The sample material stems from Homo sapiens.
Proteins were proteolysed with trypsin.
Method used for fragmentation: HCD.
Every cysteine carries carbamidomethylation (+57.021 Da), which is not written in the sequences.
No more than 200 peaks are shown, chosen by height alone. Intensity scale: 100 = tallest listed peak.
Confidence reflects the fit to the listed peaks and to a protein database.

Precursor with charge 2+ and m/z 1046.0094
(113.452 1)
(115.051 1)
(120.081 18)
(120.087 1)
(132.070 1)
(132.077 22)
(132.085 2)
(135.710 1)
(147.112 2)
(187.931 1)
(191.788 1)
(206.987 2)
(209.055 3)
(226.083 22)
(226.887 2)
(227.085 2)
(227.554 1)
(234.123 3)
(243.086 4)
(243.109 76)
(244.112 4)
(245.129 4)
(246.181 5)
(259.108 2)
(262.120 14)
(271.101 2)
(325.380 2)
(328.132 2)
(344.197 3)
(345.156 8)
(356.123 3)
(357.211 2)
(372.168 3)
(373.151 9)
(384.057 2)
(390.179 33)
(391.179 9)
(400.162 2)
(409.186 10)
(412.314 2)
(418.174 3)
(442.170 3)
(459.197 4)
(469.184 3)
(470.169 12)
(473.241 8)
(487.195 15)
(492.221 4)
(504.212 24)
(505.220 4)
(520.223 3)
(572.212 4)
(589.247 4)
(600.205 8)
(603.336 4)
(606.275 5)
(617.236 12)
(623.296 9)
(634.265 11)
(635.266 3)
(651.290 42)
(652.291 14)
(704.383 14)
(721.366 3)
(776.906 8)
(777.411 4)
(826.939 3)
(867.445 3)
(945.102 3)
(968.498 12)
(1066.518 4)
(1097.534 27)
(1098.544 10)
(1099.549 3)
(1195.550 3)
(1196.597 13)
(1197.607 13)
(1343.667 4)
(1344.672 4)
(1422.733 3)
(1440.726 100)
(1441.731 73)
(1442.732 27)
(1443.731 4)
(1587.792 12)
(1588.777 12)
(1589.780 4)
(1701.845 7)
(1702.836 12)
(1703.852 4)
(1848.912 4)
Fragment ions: 120.081 is imm. F; 147.112 is y1; 226.083 is b2-NH3; 227.085 is b2-NH3 13C; 234.123 is int(FN-CO); 243.109 is b2; 244.112 is b2 13C; 245.129 is int(FP); 246.181 is y2; 262.120 is int(FN); 344.197 is int(PFV); 357.211 is y3-H2O; 372.168 is b3-H2O; 373.151 is b3-NH3; 390.179 is b3; 391.179 is b3 13C; 409.186 is int(FNF); 473.241 is int(PFVE); 487.195 is b4-NH3; 504.212 is b4; 505.220 is b4 13C; 603.336 is y5; 623.296 is a5; 634.265 is b5-NH3; 635.266 is b5-NH3 13C; 651.290 is b5; 652.291 is b5 13C; 704.383 is y6; 867.445 is y7; 968.498 is y8; 1097.534 is y9; 1098.544 is y9 13C; 1099.549 is y9 13C2; 1196.597 is y10; 1197.607 is y10 13C; 1343.667 is y11; 1344.672 is y11 13C; 1422.733 is y12-H2O; 1440.726 is y12; 1441.731 is y12 13C; 1442.732 is y12 13C2; 1443.731 is y12 13C3; 1587.792 is y13; 1701.845 is y14; 1702.836 is y14 13C; 1703.852 is y14 13C2; 1848.912 is y15
Peptide call: NQFNFPFVETYTVEEVK (99%)
Modified residues: none
Molecular formula: C98H139N21O30
Theoretical neutral mass: 2089.9997 Da
Explained intensity: 80%
Species: Homo sapiens
Residues the ladder does not order: N1-Q2, V13-E15